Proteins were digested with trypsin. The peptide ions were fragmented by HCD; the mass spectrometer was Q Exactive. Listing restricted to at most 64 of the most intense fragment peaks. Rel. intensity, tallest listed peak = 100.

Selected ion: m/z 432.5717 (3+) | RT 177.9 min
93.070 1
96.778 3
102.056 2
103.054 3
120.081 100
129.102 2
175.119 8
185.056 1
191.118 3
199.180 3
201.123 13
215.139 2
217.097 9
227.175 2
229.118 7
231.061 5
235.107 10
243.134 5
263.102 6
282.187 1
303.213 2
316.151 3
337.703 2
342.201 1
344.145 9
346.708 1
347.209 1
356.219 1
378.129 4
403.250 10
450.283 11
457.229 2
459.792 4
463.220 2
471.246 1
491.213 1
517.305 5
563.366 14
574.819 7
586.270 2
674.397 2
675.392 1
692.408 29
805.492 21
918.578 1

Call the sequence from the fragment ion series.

The precursor has m/z 432.5717 and charge 3+, which gives a neutral mass of 1294.693 Da.

y series, reading in from the C-terminus, initial value water plus a proton (19.018):
y1 175.119: +156.101 = R
y2 303.213: +128.094 = K
y3 450.283: +147.070 = F
y4 563.366: +113.083 = L/I
y5 692.408: +129.042 = E
y6 805.492: +113.084 = L/I
y7 918.578: +113.086 = L/I
Between the last y ion and the whole peptide (MH+): 377.12 = an unassigned stretch

The b-ion series, read from the N-terminus, with a start of 1.007 (one proton):
b2 263.102: +262.095 = a gap, perhaps D + F, or M + M
b3 378.129: +115.027 = D
b4 491.213: +113.084 = L/I

From these steps alone: <gap 262.095>DLLELFKR. Each L may be isoleucine.

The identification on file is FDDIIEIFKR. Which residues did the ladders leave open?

262.095: FD, 262.095 by calculation
Peptide mass: 1294.692 Da (calculated).

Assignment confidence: 0.99
Fragment assignments:
* 175.119 = y1
* 303.213 = y2
* 450.283 = y3
* 563.366 = y4
* 282.187 = y4++
* 692.408 = y5
* 346.708 = y5++
* 805.492 = y6
* 403.250 = y6++
* 918.578 = y7
* 459.792 = y7++
* 517.305 = y8++
* 574.819 = y9++
* 263.102 = b2
* 378.129 = b3
* 491.213 = b4
* 674.397 = y5-H2O
* 337.703 = y5-H2O++
* 235.107 = a2
* 463.220 = a4
* 199.180 = int(II-CO)
* 201.123 = int(DI-CO)
* 215.139 = int(IE-CO)
* 227.175 = int(II)
* 229.118 = int(DI)
* 231.061 = int(DD)
* 243.134 = int(IE)
* 342.201 = int(DII)
* 344.145 = int(DDI)
* 356.219 = int(IIE)
* 457.229 = int(DDII)
* 471.246 = int(DIIE)
* 102.056 = immonium E
* 120.081 = immonium F
* 675.392 = y5-H2O isotope